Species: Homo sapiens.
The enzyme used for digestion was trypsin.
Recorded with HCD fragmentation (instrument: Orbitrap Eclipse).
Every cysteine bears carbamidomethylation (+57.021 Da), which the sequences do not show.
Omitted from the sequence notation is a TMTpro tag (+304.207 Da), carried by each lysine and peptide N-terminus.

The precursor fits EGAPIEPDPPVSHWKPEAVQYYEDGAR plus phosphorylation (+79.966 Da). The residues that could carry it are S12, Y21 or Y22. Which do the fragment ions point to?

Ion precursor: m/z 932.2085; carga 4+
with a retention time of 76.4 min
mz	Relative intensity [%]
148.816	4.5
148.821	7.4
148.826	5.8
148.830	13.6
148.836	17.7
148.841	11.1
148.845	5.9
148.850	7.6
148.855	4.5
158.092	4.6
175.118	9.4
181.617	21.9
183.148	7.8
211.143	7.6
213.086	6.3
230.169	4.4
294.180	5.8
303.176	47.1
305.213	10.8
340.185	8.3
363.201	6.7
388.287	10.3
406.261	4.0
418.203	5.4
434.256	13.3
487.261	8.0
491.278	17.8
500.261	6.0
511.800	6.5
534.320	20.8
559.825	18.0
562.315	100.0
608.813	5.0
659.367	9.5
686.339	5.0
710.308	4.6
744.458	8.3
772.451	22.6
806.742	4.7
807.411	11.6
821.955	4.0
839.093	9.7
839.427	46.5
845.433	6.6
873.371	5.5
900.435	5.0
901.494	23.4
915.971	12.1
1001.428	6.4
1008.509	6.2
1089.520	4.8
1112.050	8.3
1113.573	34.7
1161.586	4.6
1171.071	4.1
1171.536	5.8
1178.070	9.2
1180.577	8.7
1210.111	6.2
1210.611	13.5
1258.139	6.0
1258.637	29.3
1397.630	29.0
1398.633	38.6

Answer: S12 (EGAPIEPDPPVS(ph)HWKPEAVQYYEDGAR). It is S12, and not Y21, that fits y8 at 1001.428, y14 2+ at 1008.509 and y12 at 1397.630. y8 at 1001.428, y14 2+ at 1008.509 and y12 at 1397.630 can be matched with the modification on S12, but not with it on Y22.

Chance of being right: 99%
Peak identities:
m/z 158.092: y1-NH3
m/z 175.118: y1
m/z 183.148: internal-PI-CO
m/z 211.143: internal-PI
m/z 213.086: internal-PD
m/z 294.180: internal-PPV
m/z 303.176: y3
m/z 305.213: tag ion
m/z 340.185: internal-PIE
m/z 406.261: a1
m/z 418.203: y4
m/z 434.256: b1
m/z 491.278: b2
m/z 534.320: a3
m/z 562.315: b3
m/z 659.367: b4
m/z 710.308: y6
m/z 744.458: a5
m/z 772.451: b5
m/z 873.371: y7
m/z 901.494: b6
m/z 1001.428: y8
m/z 1008.509: y14 2+
m/z 1113.573: b8
m/z 1171.536: y10
m/z 1258.139: y19-H3PO4 2+
m/z 1397.630: y12
m/z 1398.633: y12 M+1